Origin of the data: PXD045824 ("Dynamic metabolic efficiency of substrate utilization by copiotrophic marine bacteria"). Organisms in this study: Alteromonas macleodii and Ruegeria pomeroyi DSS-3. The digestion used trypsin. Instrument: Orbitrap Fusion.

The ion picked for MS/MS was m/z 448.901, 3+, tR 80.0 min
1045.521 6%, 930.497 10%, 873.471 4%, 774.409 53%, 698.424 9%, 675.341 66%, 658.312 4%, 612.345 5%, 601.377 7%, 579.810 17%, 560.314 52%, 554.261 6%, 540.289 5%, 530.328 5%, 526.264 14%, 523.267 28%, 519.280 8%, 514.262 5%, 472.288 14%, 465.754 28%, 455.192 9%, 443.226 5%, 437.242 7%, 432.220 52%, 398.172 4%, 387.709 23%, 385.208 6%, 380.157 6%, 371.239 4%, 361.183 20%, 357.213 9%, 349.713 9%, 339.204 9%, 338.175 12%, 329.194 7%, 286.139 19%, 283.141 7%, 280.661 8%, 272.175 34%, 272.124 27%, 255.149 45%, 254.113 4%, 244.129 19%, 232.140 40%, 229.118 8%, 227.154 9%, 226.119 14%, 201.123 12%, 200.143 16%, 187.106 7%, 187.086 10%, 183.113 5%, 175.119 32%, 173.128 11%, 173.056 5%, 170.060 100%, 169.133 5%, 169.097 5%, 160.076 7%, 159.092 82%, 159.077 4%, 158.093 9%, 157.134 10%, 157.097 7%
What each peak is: 175.119 = y1 +R | 232.140 = y2 +G | 361.183 = y3 +E | 432.220 = y4 +A | 560.314 = y5 +K | 280.661 = y5^2 | 675.341 = y6 +D | 338.175 = y6^2 | 774.409 = y7 +V | 387.709 = y7^2 | 873.471 = y8 +V | 437.242 = y8^2 | 930.497 = y9 +G | 465.754 = y9^2 | 1045.521 = y10 +D | 523.267 = y10^2 | 579.810 = y11^2 +L | 158.093 = y1-NH3 | 658.312 = y6-NH3 | 514.262 = y10-H2O^2 | 272.175 = a2 | 443.226 = p-NH3^3 | 157.097 = GV internal | 173.056 = DG internal | 201.123 = LD-CO internal | 229.118 = LD internal | 244.129 = DK internal | 272.124 = DGV internal | 286.139 = LDG internal | 385.208 = LDGV internal | 159.092 = imm(W)
Sequence: WLDGVVDKAEGR
How sure: confident, 99%
Other candidates: none found
PTMs: none
Elemental formula: C59H93N17O19
Monoisotopic mass: 1343.6834 Da
Intensity explained: 64%
Bond coverage: 11 of 11
Residues whose order the peaks leave open: none